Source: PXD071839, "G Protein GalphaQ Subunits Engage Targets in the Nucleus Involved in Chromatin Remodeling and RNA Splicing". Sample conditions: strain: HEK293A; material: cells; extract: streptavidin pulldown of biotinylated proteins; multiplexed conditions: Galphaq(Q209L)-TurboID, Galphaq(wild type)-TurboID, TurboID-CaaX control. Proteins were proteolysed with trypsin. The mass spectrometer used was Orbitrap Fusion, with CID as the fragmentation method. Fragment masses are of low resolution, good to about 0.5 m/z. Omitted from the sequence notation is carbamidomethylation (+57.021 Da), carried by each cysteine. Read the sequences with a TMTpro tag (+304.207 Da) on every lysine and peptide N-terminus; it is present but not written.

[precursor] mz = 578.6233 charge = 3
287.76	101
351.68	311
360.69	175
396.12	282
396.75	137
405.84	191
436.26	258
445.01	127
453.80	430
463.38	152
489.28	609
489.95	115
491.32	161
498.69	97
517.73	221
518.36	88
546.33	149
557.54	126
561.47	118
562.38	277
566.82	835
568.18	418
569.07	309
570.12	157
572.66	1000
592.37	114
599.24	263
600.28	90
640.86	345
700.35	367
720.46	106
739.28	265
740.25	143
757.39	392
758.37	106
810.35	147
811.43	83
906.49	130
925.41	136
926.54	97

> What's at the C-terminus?
R, arginine.

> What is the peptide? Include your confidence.
SVTQADAGTYTCR, 0.99

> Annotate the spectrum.
mz,ion
436.26,y3 +TCR
599.24,y4 +Y
700.35,y5 +T
757.39,y6 +G
491.32,b2 +SV
592.37,b3 +T
720.46,b4 +Q
906.49,b6 +AD
453.80,b6 2+
489.28,b7 2+ +A
517.73,b8 2+ +G
568.18,b9 2+ +T
810.35,y7-H2O
405.84,y7-H2O 2+
925.41,y8-H2O
445.01,b6-H2O 2+
640.86,b10-H2O 2+
463.38,a2 or y8-H2O 2+
572.66,prec-H2O 3+
600.28,y4 iso1
758.37,y6 iso1
811.43,y7-H2O iso1
926.54,y8-H2O iso1

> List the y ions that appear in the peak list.
y3, y4, y5 and y6.

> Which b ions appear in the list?
b2, b3, b4, b6, b7, b8 and b9.